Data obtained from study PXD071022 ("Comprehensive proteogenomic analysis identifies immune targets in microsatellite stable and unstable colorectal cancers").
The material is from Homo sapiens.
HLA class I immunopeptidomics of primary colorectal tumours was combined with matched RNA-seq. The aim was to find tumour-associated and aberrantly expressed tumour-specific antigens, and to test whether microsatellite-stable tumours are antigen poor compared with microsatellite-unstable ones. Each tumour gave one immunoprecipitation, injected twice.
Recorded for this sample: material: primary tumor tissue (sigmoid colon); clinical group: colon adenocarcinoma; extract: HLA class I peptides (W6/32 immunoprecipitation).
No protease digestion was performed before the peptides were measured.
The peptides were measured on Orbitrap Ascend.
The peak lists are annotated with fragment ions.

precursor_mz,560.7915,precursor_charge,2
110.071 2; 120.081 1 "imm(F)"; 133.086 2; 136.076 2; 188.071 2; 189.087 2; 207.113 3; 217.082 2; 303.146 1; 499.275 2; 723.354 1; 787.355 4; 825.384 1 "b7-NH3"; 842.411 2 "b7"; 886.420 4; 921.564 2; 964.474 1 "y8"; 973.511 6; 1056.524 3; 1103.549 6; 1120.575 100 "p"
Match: REEEAARLF
Reliability: highly likely, 90%
Runners-up: none
Mods: none
Theoretical neutral mass: 1119.5673 Da
Matched intensity: 71%
Order taken from the database: E2-R7, L8-F9